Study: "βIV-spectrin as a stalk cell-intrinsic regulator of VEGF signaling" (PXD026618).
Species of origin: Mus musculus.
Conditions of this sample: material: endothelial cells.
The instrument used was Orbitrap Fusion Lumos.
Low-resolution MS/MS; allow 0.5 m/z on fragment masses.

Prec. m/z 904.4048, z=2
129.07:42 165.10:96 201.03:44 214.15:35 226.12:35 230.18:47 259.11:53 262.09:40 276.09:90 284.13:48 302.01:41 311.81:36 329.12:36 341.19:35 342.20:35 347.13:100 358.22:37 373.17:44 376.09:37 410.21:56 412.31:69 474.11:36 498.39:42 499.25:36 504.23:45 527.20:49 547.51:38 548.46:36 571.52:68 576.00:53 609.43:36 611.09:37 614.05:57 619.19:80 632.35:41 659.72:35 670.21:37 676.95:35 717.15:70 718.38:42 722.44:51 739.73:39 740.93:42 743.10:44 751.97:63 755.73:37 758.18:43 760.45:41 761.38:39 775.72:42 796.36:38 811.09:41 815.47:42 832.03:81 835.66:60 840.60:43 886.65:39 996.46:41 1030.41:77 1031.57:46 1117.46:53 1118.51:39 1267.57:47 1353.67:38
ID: M(ox)QAESQSPTNVDLEDK (confident)
Chemical formula: C72H118N20O32S | Theoretical neutral mass: 1806.7942 Da | Error: +0.5 ppm | Intensity explained: 20% | Backbone bonds with an ion: 7 of 15 | Taxon: Mus musculus | Observed mass: 1806.795 Da | Stretches of unproven order: M1-Q2, E4-Q6, P8-V11, L13-E14, D15-K16
Peak assignments: y1-H2O (129.07) | y2 (262.09) | b2 (276.09) | b3 (347.13) | y4 (504.23) | y5 (619.19) | y9 (1030.41) | y9 M+1 (1031.57) | y10 (1117.46) | y10 M+1 (1118.51)